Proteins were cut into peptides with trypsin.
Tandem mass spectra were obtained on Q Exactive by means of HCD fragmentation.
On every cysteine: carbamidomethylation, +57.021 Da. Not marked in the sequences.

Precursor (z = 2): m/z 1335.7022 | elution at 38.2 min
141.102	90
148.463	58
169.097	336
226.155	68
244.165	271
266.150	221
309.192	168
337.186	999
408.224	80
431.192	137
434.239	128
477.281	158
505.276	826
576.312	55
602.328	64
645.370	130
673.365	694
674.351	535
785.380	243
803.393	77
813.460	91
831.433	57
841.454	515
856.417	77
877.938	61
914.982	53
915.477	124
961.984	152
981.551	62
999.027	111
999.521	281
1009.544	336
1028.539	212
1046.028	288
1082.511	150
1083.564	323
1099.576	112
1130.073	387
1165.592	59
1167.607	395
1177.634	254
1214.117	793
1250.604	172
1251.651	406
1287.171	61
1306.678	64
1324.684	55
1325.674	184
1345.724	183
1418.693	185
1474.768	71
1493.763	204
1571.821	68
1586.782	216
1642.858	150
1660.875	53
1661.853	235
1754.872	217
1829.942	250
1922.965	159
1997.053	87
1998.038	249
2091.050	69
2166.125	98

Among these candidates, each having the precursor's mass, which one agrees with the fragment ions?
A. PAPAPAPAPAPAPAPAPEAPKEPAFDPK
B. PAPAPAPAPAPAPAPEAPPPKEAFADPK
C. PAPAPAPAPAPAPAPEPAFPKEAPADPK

The answer is A.

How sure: 0.99
Annotation:
141.102 a2
169.097 b2
226.155 y2-H2O
244.165 y2
266.150 b3
309.192 a4
337.186 b4
431.192 internal PAFD
434.239 b5
477.281 a6
505.276 b6
602.328 b7
645.370 a8
673.365 b8
674.351 y6
785.380 y7-H2O
803.393 y7
813.460 a10
831.433 y16 2+
841.454 b10
915.477 y18 2+
981.551 a12
999.027 b22 2+
999.521 y20 2+
1009.544 b12
1028.539 y9
1083.564 y22 2+
1099.576 y10
1167.607 y24 2+
1177.634 b14
1214.117 b26 2+
1251.651 y26 2+
1287.171 y27 2+
1325.674 y12
1345.724 b16
1493.763 y14
1571.821 b18
1642.858 b19
1661.853 y16
1829.942 y18
1997.053 b22
1998.038 y20
2166.125 y22